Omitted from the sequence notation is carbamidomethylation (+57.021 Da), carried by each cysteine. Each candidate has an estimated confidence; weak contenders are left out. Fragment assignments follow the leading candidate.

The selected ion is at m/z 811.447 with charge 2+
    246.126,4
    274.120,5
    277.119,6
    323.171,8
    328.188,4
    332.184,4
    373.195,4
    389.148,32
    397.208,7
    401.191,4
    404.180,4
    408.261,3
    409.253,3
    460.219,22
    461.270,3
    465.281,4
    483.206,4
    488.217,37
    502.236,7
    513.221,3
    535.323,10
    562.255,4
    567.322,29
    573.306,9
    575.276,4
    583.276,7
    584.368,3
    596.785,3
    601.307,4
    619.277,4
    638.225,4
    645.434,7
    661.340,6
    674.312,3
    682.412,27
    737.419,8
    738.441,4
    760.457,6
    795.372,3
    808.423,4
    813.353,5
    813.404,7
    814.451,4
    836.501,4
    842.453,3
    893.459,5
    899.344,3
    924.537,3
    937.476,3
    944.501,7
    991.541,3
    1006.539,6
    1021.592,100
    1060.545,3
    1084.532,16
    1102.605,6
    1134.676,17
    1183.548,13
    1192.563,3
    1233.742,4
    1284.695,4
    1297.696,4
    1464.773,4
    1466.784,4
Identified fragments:
682.412,y_6
924.537,y_8
1021.592,y_9
1134.676,y_10
1233.742,y_11
274.120,b_2
389.148,b_3
488.217,b_4
246.126,a_2
460.219,a_4
328.188,int LDV
First choice: CLDVIPLEPPILDK 0.90
Mods: only the fixed ones
Calculated monoisotopic mass: 1620.8797 Da
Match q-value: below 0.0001
Precursor neutral mass: 1620.879 Da

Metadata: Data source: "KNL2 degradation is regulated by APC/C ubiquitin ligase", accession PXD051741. The sample under study is from Arabidopsis thaliana. Recorded for this sample: extract: IgG bead affinity purification, in-gel tryptic digest. Protein digestion was performed with trypsin. MS instrument: maXis.